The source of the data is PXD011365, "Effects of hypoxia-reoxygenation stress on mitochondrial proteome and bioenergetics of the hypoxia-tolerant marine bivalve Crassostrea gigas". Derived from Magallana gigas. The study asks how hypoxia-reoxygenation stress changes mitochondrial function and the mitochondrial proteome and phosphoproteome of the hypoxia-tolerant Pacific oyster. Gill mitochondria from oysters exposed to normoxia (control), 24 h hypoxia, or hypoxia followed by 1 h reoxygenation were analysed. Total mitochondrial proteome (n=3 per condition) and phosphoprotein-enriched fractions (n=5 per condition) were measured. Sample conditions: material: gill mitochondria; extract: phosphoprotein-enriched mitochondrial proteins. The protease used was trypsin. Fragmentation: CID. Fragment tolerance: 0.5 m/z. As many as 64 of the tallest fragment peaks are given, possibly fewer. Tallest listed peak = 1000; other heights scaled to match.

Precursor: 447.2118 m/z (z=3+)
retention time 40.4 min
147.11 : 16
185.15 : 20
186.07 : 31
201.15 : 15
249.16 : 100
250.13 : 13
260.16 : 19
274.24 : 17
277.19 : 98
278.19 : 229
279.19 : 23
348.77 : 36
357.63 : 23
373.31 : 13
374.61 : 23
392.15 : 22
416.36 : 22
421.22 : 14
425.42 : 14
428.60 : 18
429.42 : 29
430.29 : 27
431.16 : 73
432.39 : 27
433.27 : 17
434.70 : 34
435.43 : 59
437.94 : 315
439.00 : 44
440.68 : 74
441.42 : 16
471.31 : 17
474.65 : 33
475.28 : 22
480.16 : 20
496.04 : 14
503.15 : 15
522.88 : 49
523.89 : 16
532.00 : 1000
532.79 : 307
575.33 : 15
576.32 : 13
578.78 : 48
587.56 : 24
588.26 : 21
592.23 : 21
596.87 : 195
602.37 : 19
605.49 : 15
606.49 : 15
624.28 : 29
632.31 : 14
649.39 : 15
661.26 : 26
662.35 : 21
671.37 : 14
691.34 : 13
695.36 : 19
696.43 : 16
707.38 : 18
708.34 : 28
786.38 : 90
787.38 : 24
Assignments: y2+ +MK (278.19) | y6++ (374.61) | y10++ (596.87) | b2+ +FE (277.19) | b3+ +D (392.15) | b5+ +AE (592.23) | b9++ (532.00) | a2+ (249.16)
Top candidate: FEDAEVQKDMK [99%]
Chemical formula: C57H90N14O21S | Theoretical neutral mass: 1338.6126 Da | Precursor error: +0.7 ppm | Share of listed intensity explained: 46%